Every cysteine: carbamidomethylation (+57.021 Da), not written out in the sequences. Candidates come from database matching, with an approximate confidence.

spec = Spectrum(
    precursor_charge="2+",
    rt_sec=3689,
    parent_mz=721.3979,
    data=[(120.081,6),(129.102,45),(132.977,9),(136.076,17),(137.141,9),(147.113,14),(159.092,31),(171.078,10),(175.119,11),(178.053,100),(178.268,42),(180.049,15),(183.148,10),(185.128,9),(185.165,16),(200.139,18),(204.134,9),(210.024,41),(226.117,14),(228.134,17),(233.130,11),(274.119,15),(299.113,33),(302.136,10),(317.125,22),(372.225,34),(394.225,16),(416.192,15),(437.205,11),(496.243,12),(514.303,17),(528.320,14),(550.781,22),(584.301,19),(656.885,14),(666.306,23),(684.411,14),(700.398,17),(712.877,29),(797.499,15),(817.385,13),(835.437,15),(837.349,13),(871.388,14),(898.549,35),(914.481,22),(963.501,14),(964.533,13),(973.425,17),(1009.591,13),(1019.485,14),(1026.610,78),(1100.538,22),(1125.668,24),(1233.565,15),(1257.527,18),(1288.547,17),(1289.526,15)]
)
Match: (carb)-SWVQTLRPVNAK 0.90
Calculated monoisotopic mass: 1440.7837 Da
Matched intensity: 36%
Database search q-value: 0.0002
From protein: Tripeptidyl-peptidase 2 (Tpp2, Q64514)
Residues: 792-803
Protein's organism: Mus musculus
Order taken from the database: S1-W2, P8-A11
Annotation:
  129.10 y1-H2O
  147.11 y1
  159.09 W immonium
  200.14 y2-H2O
  299.11 b2-H2O
  317.13 b2
  416.19 b3
  528.32 y5
  684.41 y6
  712.88 parent-NH3(2+)
  797.50 y7
  898.55 y8
  914.48 b7
  1009.59 y9-NH3
  1026.61 y9
  1125.67 y10

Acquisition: The sample was sourced from Mus musculus. Recorded for this sample: material: liver; time: adult; extract: 80S ribosome (monosome) proteins. enzyme=trypsin. Spectra were recorded on Orbitrap Fusion Lumos using HCD fragmentation.